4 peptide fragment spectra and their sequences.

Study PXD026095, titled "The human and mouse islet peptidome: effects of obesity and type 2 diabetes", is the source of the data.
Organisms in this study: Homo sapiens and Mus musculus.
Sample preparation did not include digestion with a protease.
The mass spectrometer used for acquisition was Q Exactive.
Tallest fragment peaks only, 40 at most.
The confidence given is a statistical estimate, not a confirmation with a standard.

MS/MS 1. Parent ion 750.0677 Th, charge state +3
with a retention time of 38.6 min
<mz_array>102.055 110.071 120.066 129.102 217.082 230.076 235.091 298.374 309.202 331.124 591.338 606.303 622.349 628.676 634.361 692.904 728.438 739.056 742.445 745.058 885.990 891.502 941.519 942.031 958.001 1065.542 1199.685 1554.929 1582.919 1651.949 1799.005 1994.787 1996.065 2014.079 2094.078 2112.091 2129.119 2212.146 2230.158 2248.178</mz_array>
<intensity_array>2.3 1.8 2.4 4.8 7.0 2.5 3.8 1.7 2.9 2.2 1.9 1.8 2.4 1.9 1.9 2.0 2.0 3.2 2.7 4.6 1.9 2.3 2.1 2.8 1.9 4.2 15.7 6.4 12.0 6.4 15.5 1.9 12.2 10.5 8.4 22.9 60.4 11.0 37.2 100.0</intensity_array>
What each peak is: 120.066 y1; 235.091 y2; 1199.685 b10; 692.904 b12++; 742.445 b13++; 1582.919 b14; 1799.005 b16; 2014.079 b18; 2129.119 b19; 102.055 y1-H2O; 217.082 y2-H2O; 331.124 y3-H2O; 591.338 b10-H2O++; 1651.949 b15-H2O; 891.502 b16-NH3++; 941.519 b17-H2O++; 942.031 b17-NH3++; 1996.065 b18-H2O; 2112.091 b19-NH3; 1554.929 a14; 2248.178 parent; 230.076 internal ND
Rank 1: QKTTTRRIVDGKVVSETNDT
ID confidence: 0.90
Modifications: none
Bond coverage: 7 of 19
Taxon: Homo sapiens
Neutral mass: 2247.181 Da
Order not shown by the fragments: Q1-D10, G11-K12, S15-E16, T17-N18

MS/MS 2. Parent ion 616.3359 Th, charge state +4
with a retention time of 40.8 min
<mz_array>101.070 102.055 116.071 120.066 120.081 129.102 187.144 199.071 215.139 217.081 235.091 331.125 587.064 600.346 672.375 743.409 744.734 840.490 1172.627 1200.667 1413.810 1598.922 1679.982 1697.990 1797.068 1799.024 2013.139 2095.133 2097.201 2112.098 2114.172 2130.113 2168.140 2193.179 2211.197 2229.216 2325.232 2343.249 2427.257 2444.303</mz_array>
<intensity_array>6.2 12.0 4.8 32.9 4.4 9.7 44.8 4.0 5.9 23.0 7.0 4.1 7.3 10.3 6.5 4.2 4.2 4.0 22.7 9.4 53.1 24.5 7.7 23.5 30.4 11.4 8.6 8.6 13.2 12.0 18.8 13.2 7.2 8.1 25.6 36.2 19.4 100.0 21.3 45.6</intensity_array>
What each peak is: 120.066 y1; 235.091 y2; 215.139 b2; 1413.810 b12; 1598.922 b14; 1697.990 b15; 1797.068 b16; 2013.139 b18; 2114.172 b19; 743.409 b20+++; 2343.249 b21; 102.055 y1-H2O; 217.081 y2-H2O; 331.125 y3-H2O; 1172.627 y21-NH3++; 1679.982 b15-H2O; 840.490 b15-H2O++; 2211.197 b20-NH3; 2325.232 b21-H2O; 187.144 a2; 101.070 immonium Q
Rank 1: TIQKTTTRRIVDGKVVSETNDT
ID confidence: 0.90
Modifications: none
Bond coverage: 9 of 21
Taxon: Homo sapiens
Neutral mass: 2461.314 Da
Order not shown by the fragments: T1-I2, Q3-D12, G13-K14, S17-E18

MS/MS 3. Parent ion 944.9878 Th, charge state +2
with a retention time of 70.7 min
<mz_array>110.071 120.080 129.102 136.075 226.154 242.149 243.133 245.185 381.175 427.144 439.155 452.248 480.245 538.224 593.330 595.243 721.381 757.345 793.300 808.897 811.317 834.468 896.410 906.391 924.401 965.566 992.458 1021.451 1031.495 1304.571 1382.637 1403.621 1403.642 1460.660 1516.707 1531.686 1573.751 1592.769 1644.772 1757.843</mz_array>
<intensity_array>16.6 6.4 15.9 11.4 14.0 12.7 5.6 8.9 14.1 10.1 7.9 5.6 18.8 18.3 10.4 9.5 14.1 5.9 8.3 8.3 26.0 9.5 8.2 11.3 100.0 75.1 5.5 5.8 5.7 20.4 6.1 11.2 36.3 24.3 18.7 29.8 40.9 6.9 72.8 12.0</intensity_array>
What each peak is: 245.185 y2; 965.566 y10; 439.155 b4; 538.224 b5; 595.243 b6; 811.317 b8; 924.401 b9; 1021.451 b10; 1304.571 b13; 1403.642 b14; 1516.707 b15; 1573.751 b16; 1644.772 b17; 1757.843 b18; 793.300 b8-H2O; 906.391 b9-H2O; 896.410 a9; 242.149 internal LGA; 243.133 internal EL; 381.175 internal PPEG; 480.245 internal PPEGV; 593.330 internal PPEGVL; 110.071 immonium H
Rank 1: ADHDVGSELPPEGVLGALL
ID confidence: 0.99
Modifications: none
Bond coverage: 12 of 18
Taxon: Homo sapiens
Neutral mass: 1887.961 Da
Order not shown by the fragments: A1-D4, S7-E8, P11-G13

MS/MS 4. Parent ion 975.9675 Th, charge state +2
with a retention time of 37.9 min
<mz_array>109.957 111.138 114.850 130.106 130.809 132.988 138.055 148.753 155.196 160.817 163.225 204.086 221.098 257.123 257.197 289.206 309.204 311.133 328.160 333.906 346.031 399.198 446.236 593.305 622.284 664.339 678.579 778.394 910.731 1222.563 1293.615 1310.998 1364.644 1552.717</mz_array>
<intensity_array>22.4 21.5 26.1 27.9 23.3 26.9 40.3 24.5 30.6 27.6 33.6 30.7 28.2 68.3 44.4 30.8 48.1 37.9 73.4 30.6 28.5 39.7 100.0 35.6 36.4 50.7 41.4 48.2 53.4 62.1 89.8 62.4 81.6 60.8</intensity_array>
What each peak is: 446.236 y4; 593.305 y5; 664.339 y6; 778.394 y7; 1222.563 y12; 1293.615 y13; 1364.644 y14; 1552.717 y16; 257.123 b3; 328.160 b4; 399.198 b5; 311.133 b4-NH3
Rank 1: AANAASTAASSAAQNAFKGNQ
ID confidence: 0.99
Modifications: none
Bond coverage: 10 of 20
Taxon: Homo sapiens
Neutral mass: 1949.920 Da
Order not shown by the fragments: A1-N3, S6-T7, S10-Q14, K18-Q21